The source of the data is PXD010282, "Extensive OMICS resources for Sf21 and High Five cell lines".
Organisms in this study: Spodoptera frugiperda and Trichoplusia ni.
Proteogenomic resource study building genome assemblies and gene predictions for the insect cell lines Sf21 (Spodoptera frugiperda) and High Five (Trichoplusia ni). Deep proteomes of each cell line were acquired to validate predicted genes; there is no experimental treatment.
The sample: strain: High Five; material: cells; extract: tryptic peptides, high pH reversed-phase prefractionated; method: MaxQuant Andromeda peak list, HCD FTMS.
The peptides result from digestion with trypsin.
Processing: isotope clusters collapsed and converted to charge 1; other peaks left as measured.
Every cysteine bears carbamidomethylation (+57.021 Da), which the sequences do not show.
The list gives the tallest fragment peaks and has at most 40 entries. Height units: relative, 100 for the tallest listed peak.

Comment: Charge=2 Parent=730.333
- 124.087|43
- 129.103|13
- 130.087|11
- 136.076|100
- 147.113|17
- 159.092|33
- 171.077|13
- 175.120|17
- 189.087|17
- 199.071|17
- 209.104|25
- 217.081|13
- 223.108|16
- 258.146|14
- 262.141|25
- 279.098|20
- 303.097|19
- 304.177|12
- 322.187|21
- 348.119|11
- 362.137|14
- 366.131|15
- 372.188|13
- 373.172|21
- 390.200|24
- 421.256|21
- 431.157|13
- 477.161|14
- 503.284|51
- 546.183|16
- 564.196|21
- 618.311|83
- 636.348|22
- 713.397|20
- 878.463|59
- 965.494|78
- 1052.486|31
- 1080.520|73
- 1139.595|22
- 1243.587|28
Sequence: ESYDSFIDLQDK (confidence 99%)
Mods: none; Monoisotopic mass: 1458.6515 Da; Bonds covered: 9 of 11; Measured neutral mass: 1458.651 Da; Order not fixed by the main ion series: E1-S2, F6-I7
Annotation: 147.113: y1 | 262.141: y2 | 390.200: y3 | 503.284: y4 | 618.311: y5 | 878.463: y7 | 965.494: y8 | 1080.520: y9 | 1243.587: y10 | 217.081: b2 | 129.103: y1-H2O | 130.087: y1-NH3 | 372.188: y3-H2O | 373.172: y3-NH3 | 199.071: b2-H2O | 362.137: b3-H2O | 477.161: b4-H2O | 564.196: b5-H2O | 189.087: a2 | 279.098: internal YD | 348.119: internal SYD-H2O | 366.131: internal SYD | 136.076: Imm-Y